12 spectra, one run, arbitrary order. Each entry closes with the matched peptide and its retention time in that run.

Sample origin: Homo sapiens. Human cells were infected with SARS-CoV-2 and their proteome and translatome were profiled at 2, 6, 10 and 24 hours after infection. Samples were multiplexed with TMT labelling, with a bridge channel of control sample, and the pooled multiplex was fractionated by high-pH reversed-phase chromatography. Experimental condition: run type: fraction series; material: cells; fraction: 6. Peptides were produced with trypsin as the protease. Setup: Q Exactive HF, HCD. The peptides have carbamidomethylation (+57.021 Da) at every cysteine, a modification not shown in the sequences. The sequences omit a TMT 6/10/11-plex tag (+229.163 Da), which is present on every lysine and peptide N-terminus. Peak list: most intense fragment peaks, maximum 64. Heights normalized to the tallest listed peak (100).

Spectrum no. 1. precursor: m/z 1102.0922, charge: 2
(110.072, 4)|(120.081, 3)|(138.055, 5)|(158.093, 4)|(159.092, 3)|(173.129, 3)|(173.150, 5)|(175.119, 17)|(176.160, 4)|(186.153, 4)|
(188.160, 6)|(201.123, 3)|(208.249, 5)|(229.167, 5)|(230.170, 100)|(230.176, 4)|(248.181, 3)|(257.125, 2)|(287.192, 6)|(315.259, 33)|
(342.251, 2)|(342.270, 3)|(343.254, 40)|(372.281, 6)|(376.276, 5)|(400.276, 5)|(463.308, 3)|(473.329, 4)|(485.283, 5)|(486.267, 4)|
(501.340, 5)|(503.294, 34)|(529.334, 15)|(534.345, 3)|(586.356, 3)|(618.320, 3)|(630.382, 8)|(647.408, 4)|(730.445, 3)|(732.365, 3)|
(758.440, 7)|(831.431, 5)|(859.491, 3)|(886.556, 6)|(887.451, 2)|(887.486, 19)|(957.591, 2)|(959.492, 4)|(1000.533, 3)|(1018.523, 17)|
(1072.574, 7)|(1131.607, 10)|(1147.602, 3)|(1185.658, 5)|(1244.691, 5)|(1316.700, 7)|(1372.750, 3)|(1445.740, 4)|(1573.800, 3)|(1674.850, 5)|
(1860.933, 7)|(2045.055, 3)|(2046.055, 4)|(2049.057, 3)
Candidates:
1. IWTQEMLLQVNDQSLR [0.99]
Assigned peaks: y1-NH3 = 158.093 | imm W = 159.092 | internal SL-CO = 173.129 | y1 = 175.119 | internal SL = 201.123 | cleaved tag = 230.170 | a1 = 315.259 | b1 = 343.254 | y4-H2O = 485.283 | y4-NH3 = 486.267 | a2 = 501.340 | y4 = 503.294 | b2 = 529.334 | y5 = 618.320 | b3 = 630.382 | a4 = 730.445 | y6 = 732.365 | b4 = 758.440 | y7 = 831.431 | a5 = 859.491 | b5 = 887.486 | y8 = 959.492 | b6 = 1018.523 | y9 = 1072.574 | b7 = 1131.607 | y10 = 1185.658 | b8 = 1244.691 | y11 = 1316.700 | b9 = 1372.750 | y12 = 1445.740 | y13 = 1573.800 | y14 = 1674.850 | y15 = 1860.933
Retention time: 122.4 min

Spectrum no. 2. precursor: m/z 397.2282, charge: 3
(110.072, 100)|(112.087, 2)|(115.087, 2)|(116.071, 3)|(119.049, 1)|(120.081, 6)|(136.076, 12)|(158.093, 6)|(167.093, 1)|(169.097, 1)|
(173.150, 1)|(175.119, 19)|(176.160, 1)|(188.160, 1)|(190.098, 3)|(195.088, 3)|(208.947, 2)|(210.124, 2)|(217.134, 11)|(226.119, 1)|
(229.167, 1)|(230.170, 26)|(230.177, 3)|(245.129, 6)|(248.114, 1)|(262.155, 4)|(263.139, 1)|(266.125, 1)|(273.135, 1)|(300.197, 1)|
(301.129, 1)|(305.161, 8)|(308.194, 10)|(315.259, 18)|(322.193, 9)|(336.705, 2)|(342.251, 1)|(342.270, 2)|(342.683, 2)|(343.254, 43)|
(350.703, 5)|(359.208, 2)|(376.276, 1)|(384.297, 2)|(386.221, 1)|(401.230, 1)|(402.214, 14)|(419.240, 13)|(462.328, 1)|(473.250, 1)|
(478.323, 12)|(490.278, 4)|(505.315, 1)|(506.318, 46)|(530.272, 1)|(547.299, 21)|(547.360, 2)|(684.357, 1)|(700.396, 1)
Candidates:
1. LYHGAPFR [0.99]
Assigned peaks: imm H = 110.072 | imm R-NH3 = 112.087 | imm F = 120.081 | imm Y = 136.076 | y1-NH3 = 158.093 | internal HG-CO = 167.093 | internal AP = 169.097 | y1 = 175.119 | internal HG = 195.088 | y3++ = 210.124 | internal PF-CO = 217.134 | internal GAP = 226.119 | cleaved tag = 230.170 | internal PF = 245.129 | internal HGA = 266.125 | internal YH-CO = 273.135 | internal YH = 301.129 | y2-NH3 = 305.161 | a1 = 315.259 | y6++ = 342.683 | b1 = 343.254 | b4++ = 350.703 | b5++ = 386.221 | y3-H2O = 401.230 | y3-NH3 = 402.214 | y3 = 419.240 | y4-NH3 = 473.250 | a2 = 478.323 | y4 = 490.278 | b2 = 506.318 | y5-NH3 = 530.272 | y5 = 547.299 | y6 = 684.357 | b4 = 700.396
Retention time: 38.1 min

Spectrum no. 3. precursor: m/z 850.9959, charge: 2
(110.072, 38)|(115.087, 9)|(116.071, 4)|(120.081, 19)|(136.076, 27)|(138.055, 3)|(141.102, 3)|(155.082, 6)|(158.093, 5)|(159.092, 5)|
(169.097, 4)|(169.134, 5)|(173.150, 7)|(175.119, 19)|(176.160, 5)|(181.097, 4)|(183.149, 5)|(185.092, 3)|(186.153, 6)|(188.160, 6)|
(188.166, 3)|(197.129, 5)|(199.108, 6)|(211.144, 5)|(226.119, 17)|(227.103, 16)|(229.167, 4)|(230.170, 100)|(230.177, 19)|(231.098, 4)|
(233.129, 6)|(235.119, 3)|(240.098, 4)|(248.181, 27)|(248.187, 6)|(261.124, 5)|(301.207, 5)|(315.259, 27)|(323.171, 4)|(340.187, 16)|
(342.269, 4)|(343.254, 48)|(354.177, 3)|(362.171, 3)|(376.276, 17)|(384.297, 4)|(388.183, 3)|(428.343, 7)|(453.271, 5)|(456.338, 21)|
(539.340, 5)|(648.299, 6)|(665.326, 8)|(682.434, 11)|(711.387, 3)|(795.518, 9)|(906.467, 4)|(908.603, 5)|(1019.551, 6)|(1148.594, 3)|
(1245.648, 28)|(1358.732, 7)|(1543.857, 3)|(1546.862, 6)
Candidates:
1. LLPELLQPYTER [0.99]
Assigned peaks: imm Y = 136.076 | y1-NH3 = 158.093 | y1 = 175.119 | cleaved tag = 230.170 | a1 = 315.259 | internal LPE = 340.187 | b1 = 343.254 | internal PYT = 362.171 | y3-NH3 = 388.183 | a2 = 428.343 | internal LPEL = 453.271 | b2 = 456.338 | y5-NH3 = 648.299 | y5 = 665.326 | b4 = 682.434 | b5 = 795.518 | y7 = 906.467 | b6 = 908.603 | y8 = 1019.551 | y9 = 1148.594 | y10 = 1245.648 | y11 = 1358.732
Retention time: 125.2 min

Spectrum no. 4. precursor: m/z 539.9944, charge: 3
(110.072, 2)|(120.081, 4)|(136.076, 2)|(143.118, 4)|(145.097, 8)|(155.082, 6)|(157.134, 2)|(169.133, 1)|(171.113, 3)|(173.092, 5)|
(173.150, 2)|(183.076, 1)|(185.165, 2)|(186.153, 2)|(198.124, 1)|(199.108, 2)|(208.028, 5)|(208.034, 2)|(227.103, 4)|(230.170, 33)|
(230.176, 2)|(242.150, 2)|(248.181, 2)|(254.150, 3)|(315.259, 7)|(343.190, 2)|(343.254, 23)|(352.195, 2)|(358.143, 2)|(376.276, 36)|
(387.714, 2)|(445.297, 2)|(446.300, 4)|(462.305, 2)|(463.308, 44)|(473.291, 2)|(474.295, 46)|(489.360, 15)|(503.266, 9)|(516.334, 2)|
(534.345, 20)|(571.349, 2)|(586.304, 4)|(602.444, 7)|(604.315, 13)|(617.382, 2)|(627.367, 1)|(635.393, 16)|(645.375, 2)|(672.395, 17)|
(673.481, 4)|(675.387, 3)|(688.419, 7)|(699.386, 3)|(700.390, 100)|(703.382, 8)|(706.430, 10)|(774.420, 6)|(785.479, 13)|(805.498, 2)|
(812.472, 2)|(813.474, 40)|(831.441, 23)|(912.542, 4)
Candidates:
1. LMPEIVATASK [0.99]
Assigned peaks: internal VA-CO = 143.118 | internal AT-CO = 145.097 | internal AT-H2O = 155.082 | internal VA = 171.113 | internal AT = 173.092 | internal PE-CO = 199.108 | internal PE = 227.103 | cleaved tag = 230.170 | a1 = 315.259 | b1 = 343.254 | internal MPE = 358.143 | y1 = 376.276 | y2-H2O = 445.297 | a2 = 446.300 | y2 = 463.308 | b2 = 474.295 | y3-H2O = 516.334 | y3 = 534.345 | b3 = 571.349 | y4-H2O = 617.382 | y4 = 635.393 | a4 = 672.395 | y5-H2O = 688.419 | b4 = 700.390 | y5 = 706.430 | a5 = 785.479 | y6 = 805.498 | b5 = 813.474 | b6 = 912.542
Likely co-fragmented peptide: GTDTVAGLALIK [z=3] - y2 = 489.360 | b3 = 503.266 | y3 = 602.444 | b4 = 604.315 | y4 = 673.481 | b5 = 703.382 | b6 = 774.420 | b7 = 831.441
Retention time: 98.8 min

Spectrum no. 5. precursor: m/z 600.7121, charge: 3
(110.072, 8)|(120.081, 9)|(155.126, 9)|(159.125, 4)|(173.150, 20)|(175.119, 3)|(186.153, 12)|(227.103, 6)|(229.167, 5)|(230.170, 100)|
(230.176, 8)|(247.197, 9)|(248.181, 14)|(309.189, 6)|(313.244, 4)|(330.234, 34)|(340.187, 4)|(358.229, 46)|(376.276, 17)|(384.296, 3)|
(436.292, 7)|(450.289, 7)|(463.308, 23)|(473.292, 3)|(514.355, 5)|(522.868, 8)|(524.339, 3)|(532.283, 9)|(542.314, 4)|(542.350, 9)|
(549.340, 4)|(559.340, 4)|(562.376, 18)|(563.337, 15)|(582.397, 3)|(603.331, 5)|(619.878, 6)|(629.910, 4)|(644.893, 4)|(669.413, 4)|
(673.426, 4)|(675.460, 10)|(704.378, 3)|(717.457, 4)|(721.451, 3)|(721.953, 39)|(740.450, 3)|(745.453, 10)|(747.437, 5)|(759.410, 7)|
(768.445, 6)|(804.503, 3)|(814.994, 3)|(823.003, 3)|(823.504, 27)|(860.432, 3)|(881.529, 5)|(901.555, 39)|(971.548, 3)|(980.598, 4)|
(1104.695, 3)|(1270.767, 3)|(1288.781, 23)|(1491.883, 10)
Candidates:
1. QPSKPEIVSK [0.99]
Assigned peaks: cleaved tag = 230.170 | a1 = 330.234 | internal PEI = 340.187 | b1 = 358.229 | y1 = 376.276 | b4++ = 450.289 | y2 = 463.308 | internal PSK-H2O = 524.339 | b3 = 542.314 | internal PSK = 542.350 | y3 = 562.376 | b6++ = 563.337 | b7++ = 619.878 | y7++ = 629.910 | b8++ = 669.413 | y8++ = 673.426 | y4 = 675.460 | y9++ = 721.953 | internal PSKPE = 768.445 | y5 = 804.503 | internal PSKPEI = 881.529 | y6 = 901.555
Retention time: 46.2 min

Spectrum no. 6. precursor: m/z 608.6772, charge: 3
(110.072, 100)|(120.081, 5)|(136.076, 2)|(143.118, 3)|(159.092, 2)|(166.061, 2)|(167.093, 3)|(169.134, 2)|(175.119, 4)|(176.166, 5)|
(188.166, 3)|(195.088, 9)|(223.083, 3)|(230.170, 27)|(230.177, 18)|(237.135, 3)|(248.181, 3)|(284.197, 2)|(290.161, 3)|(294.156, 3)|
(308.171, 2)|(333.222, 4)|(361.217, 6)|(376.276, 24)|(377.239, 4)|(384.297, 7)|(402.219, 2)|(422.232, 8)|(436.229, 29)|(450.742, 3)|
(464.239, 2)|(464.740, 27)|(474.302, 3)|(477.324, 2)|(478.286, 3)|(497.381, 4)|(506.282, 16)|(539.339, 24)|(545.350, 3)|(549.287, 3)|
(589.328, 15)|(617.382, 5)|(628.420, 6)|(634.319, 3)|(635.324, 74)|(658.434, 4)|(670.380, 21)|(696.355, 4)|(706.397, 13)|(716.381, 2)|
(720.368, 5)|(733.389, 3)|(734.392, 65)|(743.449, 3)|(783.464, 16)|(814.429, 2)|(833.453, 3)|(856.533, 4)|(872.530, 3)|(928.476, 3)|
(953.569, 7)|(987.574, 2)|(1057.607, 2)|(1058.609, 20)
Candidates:
1. FEEVHGILMYK [0.99]
Assigned peaks: imm H = 110.072 | imm F = 120.081 | imm Y = 136.076 | internal HG-CO = 167.093 | internal HG = 195.088 | cleaved tag = 230.170 | internal VH = 237.135 | internal GIL = 284.197 | internal VHG = 294.156 | internal HGI = 308.171 | y1 = 376.276 | b1 = 377.239 | b5++ = 436.229 | b6++ = 464.740 | a2 = 478.286 | b2 = 506.282 | y2 = 539.339 | b3 = 635.324 | y3 = 670.380 | a4 = 706.397 | b4-H2O = 716.381 | b4 = 734.392 | y4 = 783.464 | b6 = 928.476 | y6 = 953.569
Retention time: 92.7 min

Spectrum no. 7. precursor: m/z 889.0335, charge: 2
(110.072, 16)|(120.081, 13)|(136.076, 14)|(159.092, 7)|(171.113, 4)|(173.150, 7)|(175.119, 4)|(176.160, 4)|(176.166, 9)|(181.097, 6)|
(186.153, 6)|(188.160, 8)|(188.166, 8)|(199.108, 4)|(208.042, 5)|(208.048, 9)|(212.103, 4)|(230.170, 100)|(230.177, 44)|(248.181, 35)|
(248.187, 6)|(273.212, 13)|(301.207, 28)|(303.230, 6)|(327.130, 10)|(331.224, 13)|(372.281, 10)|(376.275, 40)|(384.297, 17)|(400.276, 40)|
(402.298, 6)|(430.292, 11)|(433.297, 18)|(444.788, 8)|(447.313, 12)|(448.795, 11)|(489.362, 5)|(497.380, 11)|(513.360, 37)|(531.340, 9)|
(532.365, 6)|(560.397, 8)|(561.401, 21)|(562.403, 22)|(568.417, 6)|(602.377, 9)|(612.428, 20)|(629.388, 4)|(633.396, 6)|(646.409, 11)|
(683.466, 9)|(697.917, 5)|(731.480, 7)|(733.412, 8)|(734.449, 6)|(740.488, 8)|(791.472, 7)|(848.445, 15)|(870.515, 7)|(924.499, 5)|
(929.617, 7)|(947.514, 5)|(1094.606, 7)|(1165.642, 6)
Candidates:
1. AVLVAGLYDNVGK [0.99]
Assigned peaks: imm Y = 136.076 | cleaved tag = 230.170 | a1 = 273.212 | b1 = 301.207 | a2 = 372.281 | y1 = 376.275 | b2 = 400.276 | y2 = 433.297 | b3 = 513.360 | y3 = 532.365 | b4 = 612.428 | y4-NH3 = 629.388 | y4 = 646.409 | b5 = 683.466 | b6 = 740.488 | y6 = 924.499 | y8 = 1094.606 | y9 = 1165.642
Retention time: 101.8 min

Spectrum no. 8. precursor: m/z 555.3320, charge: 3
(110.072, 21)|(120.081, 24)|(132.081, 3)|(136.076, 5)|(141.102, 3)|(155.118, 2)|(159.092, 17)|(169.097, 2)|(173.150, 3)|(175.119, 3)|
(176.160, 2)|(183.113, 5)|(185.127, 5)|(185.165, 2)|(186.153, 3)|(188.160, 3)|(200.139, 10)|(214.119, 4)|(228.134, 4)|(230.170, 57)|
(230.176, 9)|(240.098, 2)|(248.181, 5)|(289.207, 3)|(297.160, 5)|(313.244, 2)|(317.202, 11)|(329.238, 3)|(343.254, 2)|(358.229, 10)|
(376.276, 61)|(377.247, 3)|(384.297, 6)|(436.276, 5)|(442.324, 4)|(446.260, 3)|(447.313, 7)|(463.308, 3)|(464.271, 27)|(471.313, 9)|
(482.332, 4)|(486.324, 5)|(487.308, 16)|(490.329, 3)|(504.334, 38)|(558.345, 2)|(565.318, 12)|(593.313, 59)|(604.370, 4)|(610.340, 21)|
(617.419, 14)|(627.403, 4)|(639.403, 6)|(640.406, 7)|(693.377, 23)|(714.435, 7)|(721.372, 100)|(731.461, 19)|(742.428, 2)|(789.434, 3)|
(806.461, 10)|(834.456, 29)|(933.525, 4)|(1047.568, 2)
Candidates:
1. SFEQLVNLQK [0.99]
Assigned peaks: imm F = 120.081 | internal NL-CO = 200.139 | internal VN = 214.119 | internal NL = 228.134 | cleaved tag = 230.170 | a1 = 289.207 | b1 = 317.202 | y1 = 376.276 | a2 = 436.276 | b2-H2O = 446.260 | b2 = 464.271 | y2-H2O = 486.324 | y2-NH3 = 487.308 | y2 = 504.334 | a3 = 565.318 | b3 = 593.313 | y3 = 617.419 | a4 = 693.377 | y4-NH3 = 714.435 | b4 = 721.372 | y4 = 731.461 | a5 = 806.461 | b5 = 834.456 | b6 = 933.525 | b7 = 1047.568
Retention time: 98.6 min

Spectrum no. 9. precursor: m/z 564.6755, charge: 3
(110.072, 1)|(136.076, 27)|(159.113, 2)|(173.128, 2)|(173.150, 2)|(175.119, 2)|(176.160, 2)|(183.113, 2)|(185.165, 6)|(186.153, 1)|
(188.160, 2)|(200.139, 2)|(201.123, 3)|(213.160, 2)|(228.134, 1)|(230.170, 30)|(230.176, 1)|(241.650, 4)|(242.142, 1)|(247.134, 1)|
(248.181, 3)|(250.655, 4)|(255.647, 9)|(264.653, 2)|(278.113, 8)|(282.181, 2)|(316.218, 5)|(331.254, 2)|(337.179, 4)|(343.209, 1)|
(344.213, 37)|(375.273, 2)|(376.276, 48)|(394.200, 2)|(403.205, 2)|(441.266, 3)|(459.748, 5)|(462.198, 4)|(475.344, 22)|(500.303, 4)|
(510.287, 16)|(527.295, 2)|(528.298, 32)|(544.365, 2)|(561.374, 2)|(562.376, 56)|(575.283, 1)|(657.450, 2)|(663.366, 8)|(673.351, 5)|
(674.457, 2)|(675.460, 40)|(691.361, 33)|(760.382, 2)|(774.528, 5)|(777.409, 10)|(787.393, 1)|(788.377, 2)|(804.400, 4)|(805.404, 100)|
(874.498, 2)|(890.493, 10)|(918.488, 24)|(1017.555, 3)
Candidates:
1. NPSYNLVISVK [0.99]
Assigned peaks: imm Y = 136.076 | internal IS-CO = 173.128 | internal IS-H2O = 183.113 | internal LV-CO = 185.165 | internal NL-CO = 200.139 | internal IS = 201.123 | internal LV = 213.160 | internal NL = 228.134 | cleaved tag = 230.170 | internal YN = 278.113 | a1 = 316.218 | b1 = 344.213 | y1 = 376.276 | b2 = 441.266 | internal PSYN = 462.198 | y2 = 475.344 | a3 = 500.303 | b3-H2O = 510.287 | b3 = 528.298 | y3-H2O = 544.365 | y3 = 562.376 | internal PSYNL = 575.283 | y4-H2O = 657.450 | a4 = 663.366 | b4-H2O = 673.351 | y4 = 675.460 | b4 = 691.361 | y5 = 774.528 | a5 = 777.409 | b5-H2O = 787.393 | b5-NH3 = 788.377 | b5 = 805.404 | a6 = 890.493 | b6 = 918.488 | b7 = 1017.555
Retention time: 88.5 min

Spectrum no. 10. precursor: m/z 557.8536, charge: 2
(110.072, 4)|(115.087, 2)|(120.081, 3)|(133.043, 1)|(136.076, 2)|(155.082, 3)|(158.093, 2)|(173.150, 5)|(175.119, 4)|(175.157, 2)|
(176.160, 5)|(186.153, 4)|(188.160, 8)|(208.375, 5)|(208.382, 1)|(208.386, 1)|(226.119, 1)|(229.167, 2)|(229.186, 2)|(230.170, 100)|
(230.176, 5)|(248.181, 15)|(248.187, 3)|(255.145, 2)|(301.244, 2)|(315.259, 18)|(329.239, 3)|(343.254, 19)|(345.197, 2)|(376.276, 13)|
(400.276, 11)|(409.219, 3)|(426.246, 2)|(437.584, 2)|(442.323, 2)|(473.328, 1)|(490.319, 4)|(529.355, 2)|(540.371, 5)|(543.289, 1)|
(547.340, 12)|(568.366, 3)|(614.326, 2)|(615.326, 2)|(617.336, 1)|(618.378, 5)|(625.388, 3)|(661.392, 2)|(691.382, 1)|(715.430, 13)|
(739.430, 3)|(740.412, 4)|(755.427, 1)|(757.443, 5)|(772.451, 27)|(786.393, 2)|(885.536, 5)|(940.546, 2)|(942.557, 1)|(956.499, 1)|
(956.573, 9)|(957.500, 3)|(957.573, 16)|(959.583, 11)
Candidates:
1. LGPAGNK [0.99]
Assigned peaks: internal GPA = 226.119 | cleaved tag = 230.170 | a1 = 315.259 | b1 = 343.254 | y1 = 376.276 | b2 = 400.276 | y2 = 490.319 | a4 = 540.371 | y3 = 547.340 | b4 = 568.366 | y4 = 618.378 | b5 = 625.388 | y5 = 715.430 | b6 = 739.430 | y6-NH3 = 755.427 | y6 = 772.451
Retention time: 29.6 min

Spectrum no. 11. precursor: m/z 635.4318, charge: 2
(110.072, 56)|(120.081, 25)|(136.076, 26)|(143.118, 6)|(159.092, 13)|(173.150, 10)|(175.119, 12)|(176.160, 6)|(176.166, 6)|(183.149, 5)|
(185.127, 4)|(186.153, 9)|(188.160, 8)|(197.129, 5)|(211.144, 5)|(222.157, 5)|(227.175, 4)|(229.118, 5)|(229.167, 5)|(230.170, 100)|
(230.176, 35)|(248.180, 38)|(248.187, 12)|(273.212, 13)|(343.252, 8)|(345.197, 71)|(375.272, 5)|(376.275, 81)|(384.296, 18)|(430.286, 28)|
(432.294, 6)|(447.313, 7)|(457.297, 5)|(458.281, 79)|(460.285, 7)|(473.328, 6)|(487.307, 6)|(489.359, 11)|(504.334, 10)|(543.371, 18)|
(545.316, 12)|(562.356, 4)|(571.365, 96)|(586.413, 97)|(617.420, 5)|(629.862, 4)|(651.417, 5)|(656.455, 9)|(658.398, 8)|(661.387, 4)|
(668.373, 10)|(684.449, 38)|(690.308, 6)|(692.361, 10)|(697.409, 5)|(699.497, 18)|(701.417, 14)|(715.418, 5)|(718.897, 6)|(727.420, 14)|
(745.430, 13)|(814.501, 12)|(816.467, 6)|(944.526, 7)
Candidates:
1. DLLLPIK [0.99]
Assigned peaks: internal LP-CO = 183.149 | internal LP = 211.144 | internal LL = 227.175 | cleaved tag = 230.170 | b1 = 345.197 | y1 = 376.275 | a2 = 430.286 | b2 = 458.281 | y2 = 489.359 | a3 = 543.371 | b3 = 571.365 | y3 = 586.413 | a4 = 656.455 | b4 = 684.449 | y4 = 699.497
Retention time: 106.6 min

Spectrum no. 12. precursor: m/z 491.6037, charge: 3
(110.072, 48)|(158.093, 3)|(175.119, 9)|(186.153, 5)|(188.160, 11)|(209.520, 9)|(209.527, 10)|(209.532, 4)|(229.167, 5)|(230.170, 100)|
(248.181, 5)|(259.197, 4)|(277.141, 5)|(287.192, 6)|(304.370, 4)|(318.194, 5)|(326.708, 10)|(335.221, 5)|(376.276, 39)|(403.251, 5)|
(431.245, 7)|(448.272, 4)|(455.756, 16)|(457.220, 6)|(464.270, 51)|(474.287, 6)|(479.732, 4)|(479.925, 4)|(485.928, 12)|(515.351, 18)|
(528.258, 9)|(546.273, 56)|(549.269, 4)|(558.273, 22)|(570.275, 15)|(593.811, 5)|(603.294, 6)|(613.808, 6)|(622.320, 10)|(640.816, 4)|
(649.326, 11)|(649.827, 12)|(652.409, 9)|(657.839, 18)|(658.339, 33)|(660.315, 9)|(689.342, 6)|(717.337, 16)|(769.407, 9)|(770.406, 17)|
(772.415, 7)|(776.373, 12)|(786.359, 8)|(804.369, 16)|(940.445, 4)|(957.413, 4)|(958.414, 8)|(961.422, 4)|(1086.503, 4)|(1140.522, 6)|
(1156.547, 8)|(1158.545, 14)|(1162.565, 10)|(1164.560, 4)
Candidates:
1. GGSDGGGSHRK [0.99]
Assigned peaks: imm H = 110.072 | cleaved tag = 230.170 | a1 = 259.197 | b1 = 287.192 | y3-NH3++ = 326.708 | y3++ = 335.221 | y1 = 376.276 | a3 = 403.251 | b3 = 431.245 | y7-NH3++ = 455.756 | y7++ = 464.270 | parent-NH3+++ = 485.928 | y2-NH3 = 515.351 | b4-H2O = 528.258 | b4 = 546.273 | b10++ = 549.269 | y10++ = 593.811 | b5 = 603.294 | y3-NH3 = 652.409 | b6 = 660.315 | a7 = 689.342 | b7 = 717.337 | a8 = 776.373 | b8-H2O = 786.359 | b8 = 804.369
Retention time: 6.2 min